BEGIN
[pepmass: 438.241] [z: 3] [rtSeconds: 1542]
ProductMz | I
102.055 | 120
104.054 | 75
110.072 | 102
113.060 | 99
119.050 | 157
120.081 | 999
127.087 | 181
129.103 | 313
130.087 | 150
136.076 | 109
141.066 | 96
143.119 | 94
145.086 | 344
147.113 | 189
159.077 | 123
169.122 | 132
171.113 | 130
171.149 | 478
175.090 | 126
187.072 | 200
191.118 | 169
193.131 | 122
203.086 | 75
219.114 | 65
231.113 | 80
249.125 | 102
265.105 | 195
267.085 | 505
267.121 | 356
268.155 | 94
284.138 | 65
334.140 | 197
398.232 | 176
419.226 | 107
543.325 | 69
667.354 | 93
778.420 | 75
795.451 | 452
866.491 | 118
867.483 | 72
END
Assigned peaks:
* 102.055 = immonium E
* 120.081 = immonium F
* 129.103 = y1-H2O
* 130.087 = y1-NH3
* 143.119 = a2
* 147.113 = y1
* 171.113 = b2
* 334.140 = int. GEF
* 398.232 = y6²⁺
* 778.420 = y6-NH3
* 795.451 = y6
* 866.491 = y7
Putative peptide: LGEFAPTRFFK
Estimated probability: 0.90
Calculated monoisotopic mass: 1311.6976 Da; Share of listed intensity explained: 41%; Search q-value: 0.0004; Protein: Small ribosomal subunit protein uS19 (rpsS, A0A0K2G9L0); Organism: Nitrospira moscoviensis; Measured neutral mass: 1311.701 Da

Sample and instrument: Species sampled: Nitrospira moscoviensis. Conditions of this sample: strain: M-1; genome: NZ_CP011801.1; material: cells; medium: NOB mineral salts medium with nitrite; setting: membrane bioreactor, steady state; extract: membrane protein fraction (DDM solubilised). Protease used: trypsin. What were the spectra measured on? Q Exactive.